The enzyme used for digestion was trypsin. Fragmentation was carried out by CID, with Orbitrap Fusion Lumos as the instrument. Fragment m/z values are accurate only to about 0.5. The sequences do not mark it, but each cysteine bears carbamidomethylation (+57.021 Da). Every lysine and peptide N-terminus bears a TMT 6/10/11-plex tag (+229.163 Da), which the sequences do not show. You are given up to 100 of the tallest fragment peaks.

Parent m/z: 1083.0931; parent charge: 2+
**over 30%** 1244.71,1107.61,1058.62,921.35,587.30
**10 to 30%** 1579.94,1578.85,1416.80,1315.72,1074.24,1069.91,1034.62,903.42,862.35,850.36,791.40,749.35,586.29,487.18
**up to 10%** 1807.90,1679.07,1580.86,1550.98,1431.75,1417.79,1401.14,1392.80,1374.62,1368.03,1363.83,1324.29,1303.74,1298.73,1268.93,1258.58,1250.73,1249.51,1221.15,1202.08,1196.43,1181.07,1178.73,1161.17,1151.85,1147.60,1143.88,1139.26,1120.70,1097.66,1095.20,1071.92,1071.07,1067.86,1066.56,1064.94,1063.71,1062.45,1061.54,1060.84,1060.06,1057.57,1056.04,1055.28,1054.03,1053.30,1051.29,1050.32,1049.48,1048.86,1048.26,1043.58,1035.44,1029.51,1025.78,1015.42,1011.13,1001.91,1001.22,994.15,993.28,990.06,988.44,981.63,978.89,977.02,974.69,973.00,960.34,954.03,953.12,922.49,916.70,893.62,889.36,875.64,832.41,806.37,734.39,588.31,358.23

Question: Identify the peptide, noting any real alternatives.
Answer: QEVYTAWPVAGFPGGK - 99%

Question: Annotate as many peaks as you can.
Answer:
- y9, 1058.62
- b7, 1107.61
- b6, 921.35
- y4, 587.30
- y10, 1244.71
- y6, 791.40
- b12, 1578.85
- b6-H2O, 903.42
- y7, 862.35
- b3, 586.29
- b5, 850.36
- b4, 749.35
- b2, 487.18
- p-H2O^2, 1074.24
- y11, 1315.72
- y12, 1416.80
- b10, 1374.62
- b9, 1303.74
- b5-H2O, 832.41
- b11, 1431.75
- y5, 734.39
- b6 M+1, 922.49
- y4 M+1, 588.31
- y12 M+1, 1417.79
- y15, 1807.90
- y11-NH3, 1298.73

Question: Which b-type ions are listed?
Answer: b2, b3, b4, b5, b6, b7, b9, b10, b11 and b12.

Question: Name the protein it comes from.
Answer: ATPase family gene 2 protein homolog A (Afg2a, Q3UMC0), residues 94 to 109.